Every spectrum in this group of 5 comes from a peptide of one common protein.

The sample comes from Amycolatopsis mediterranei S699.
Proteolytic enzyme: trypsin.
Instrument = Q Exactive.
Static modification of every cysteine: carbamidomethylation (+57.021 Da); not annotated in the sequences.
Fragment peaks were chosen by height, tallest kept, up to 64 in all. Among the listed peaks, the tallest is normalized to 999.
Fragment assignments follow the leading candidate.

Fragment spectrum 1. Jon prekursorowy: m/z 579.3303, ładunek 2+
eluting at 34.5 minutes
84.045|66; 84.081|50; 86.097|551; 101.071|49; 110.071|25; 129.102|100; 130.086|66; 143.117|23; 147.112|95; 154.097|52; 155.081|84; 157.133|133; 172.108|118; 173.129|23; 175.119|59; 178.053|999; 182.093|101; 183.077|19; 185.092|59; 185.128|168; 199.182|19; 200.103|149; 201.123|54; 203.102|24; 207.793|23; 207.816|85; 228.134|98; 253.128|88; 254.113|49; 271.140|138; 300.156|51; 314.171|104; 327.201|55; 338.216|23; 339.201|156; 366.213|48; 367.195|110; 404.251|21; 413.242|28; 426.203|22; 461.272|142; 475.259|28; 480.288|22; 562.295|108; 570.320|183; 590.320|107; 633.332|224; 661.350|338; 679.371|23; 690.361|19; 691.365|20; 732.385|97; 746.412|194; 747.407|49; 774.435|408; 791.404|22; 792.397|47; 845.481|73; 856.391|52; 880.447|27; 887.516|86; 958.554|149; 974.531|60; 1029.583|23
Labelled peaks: {"y1+ +K": 147.11, "y4+ +GSI": 404.25, "y5+ +G": 461.27, "y6+ +E": 590.32, "y7+ +A": 661.35, "y8+ +L": 774.44, "y9+ +I": 887.52, "y10+ +A": 958.55, "y11+ +A": 1029.58, "b2+ +QA": 200.10, "b3+ +A": 271.14, "y1-H2O+": 129.10, "y1-NH3+": 130.09, "b2-H2O+": 182.09, "b2-NH3+": 183.08, "b3-H2O+": 253.13, "b3-NH3+": 254.11, "b4-H2O+": 366.21, "b4-NH3+": 367.20, "b7-H2O+": 679.37, "b10-H2O+": 880.45, "a1+": 101.07, "a2+": 172.11, "prec-H2O++": 570.32, "internal SI-CO": 173.13, "internal SI": 201.12, "E-H2O immonium": 84.05, "K-NH3 immonium": 84.08, "L/I immonium": 86.10}
Proposed sequence: QAAILAEGGSIK
Posterior probability: 99%
Probably mixed in: LAEVLASGGVSR (2+), giving y1+ 175.12, b2+ 185.13, b3+ 314.17, b4+ 413.24, y5+ 475.26, y6+ 562.30, y7+ 633.33, y8+ 746.41, y9+ 845.48, y10+ 974.53

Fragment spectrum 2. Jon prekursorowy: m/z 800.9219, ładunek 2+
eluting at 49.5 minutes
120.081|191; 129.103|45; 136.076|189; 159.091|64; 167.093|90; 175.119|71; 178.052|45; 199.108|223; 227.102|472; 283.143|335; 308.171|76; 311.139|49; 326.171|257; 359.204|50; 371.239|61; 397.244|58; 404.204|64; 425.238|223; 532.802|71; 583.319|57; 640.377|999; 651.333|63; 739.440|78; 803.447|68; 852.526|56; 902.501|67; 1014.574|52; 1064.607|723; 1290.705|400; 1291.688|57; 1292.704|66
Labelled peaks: {"y1+ +R": 175.12, "y3+ +PS": 359.20, "y6+ +PIA": 640.38, "y7+ +V": 739.44, "y8+ +L": 852.53, "y10+ +PD": 1064.61, "y10++": 532.80, "y12+ +PE": 1290.71, "b2+ +YF": 311.14, "a2+": 283.14, "internal PE-CO": 199.11, "internal PE": 227.10, "internal PDL": 326.17, "internal PDLV": 425.24, "internal PEPDLV": 651.33, "F immonium": 120.08, "Y immonium": 136.08}
Proposed sequence: YFPEPDLVPIAPSR
Posterior probability: 99%

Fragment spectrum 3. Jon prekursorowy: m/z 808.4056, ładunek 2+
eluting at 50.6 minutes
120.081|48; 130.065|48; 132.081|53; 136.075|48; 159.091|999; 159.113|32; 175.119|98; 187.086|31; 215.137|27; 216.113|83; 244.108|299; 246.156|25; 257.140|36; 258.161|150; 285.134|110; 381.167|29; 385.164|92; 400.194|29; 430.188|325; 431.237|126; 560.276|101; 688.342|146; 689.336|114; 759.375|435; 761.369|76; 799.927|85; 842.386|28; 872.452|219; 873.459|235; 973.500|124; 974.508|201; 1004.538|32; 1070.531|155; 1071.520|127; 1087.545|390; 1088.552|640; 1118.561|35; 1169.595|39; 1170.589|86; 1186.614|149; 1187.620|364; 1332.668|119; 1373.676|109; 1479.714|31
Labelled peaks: {"y1+ +R": 175.12, "y2+ +A": 246.16, "y4+ +AN": 431.24, "y5+ +E": 560.28, "y6+ +Q": 688.34, "y7+ +A": 759.38, "y8+ +L": 872.45, "y9+ +T": 973.50, "y10+ +N": 1087.55, "y11+ +V": 1186.61, "b2+ +GW": 244.11, "b3+ +W": 430.19, "y10-NH3+": 1070.53, "y11-NH3+": 1169.60, "a2+": 216.11, "internal TL": 215.14, "internal WVN": 400.19, "W immonium": 159.09, "y8+ isotope": 873.46}
Proposed sequence: GWWVNTLAQEANAR
Posterior probability: 99%

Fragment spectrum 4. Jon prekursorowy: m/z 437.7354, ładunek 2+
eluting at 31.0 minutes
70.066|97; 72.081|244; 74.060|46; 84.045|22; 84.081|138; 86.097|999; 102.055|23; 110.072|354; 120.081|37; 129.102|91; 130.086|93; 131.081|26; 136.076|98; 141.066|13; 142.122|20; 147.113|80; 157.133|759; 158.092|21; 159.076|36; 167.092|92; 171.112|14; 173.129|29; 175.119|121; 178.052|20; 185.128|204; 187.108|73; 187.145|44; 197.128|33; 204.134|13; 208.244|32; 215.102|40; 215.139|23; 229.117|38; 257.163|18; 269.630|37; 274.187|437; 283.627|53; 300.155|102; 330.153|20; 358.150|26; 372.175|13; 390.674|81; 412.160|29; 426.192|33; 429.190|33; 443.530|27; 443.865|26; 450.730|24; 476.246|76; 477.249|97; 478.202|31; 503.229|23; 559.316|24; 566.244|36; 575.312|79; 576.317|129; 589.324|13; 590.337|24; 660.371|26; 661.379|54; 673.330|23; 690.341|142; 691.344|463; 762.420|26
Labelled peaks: {"y1+ +R": 175.12, "y2+ +V": 274.19, "y4+ +SD": 476.25, "y5+ +V": 575.31, "y6+ +D": 690.34, "b2+ +AL": 185.13, "b3+ +D": 300.16, "y1-NH3+": 158.09, "y2-NH3+": 257.16, "a2+": 157.13, "internal VS": 187.11, "internal DV": 215.10, "internal LD": 229.12, "V immonium": 72.08, "L/I immonium": 86.10}
Proposed sequence: ALDVSDVR
Posterior probability: 98%

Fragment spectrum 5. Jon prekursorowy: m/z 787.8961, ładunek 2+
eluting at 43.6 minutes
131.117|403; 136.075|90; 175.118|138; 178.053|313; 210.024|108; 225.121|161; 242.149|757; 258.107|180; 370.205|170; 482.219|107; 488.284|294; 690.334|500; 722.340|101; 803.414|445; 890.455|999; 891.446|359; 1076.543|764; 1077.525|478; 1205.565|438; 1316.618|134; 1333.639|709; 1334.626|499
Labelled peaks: {"y1+ +R": 175.12, "y4+ +EAL": 488.28, "y6+ +SD": 690.33, "y7+ +L": 803.41, "y8+ +S": 890.46, "y9+ +W": 1076.54, "y10+ +E": 1205.57, "y11+ +Q": 1333.64, "b2+ +IQ": 242.15, "b3+ +Q": 370.21, "y11-NH3+": 1316.62, "y12-H2O++": 722.34, "b2-NH3+": 225.12, "b4-NH3+": 482.22, "internal QE": 258.11}
Proposed sequence: IQQEWSLSDEALR
Posterior probability: 99%

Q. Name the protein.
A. Aspartyl/glutamyl-tRNA(Asn/Gln) amidotransferase subunit B (gatB, A0A9R0NT65).

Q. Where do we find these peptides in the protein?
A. ALDVSDVR (201-208), QAAILAEGGSIK (256-267), YFPEPDLVPIAPSR (294-307), IQQEWSLSDEALR (328-340), GWWVNTLAQEANAR (366-379).

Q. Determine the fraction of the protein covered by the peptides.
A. Of 498 residues, they cover 61 (12%).